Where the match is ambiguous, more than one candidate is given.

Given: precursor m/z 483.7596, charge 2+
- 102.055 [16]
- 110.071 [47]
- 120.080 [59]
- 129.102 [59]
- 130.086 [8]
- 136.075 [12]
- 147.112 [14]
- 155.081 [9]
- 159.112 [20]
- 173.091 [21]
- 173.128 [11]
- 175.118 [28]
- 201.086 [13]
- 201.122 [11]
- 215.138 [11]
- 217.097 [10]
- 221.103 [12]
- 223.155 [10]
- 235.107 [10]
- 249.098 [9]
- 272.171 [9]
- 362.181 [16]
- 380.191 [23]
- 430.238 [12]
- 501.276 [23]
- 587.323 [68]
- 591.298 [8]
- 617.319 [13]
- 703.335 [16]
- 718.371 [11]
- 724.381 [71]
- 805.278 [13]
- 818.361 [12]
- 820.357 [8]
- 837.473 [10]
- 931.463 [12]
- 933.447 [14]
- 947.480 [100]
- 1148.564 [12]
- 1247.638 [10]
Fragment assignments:
102.055  a1
110.071  immonium H
175.118  y1
215.138  a2
362.181  b3-H2O
380.191  b3
587.323  y5
724.381  y6
837.473  y7
Match: ELHIQGNR
Estimated probability: 98%
Mods: none
Precursor mass error: +0.4 ppm
Share of listed intensity explained: 34%
Cleavages seen: 4 of 7
Protein: Ras suppressor protein 1 (RSU1, Q15404)
Organism: Homo sapiens
Order not shown by the fragments: I4-N7

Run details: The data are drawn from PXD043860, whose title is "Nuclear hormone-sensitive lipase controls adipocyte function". The material is from Homo sapiens. Protein digestion was performed with trypsin. Measurements were performed with Q Exactive as the instrument. Fragments with a clear isotope pattern were recalculated as singly charged ions.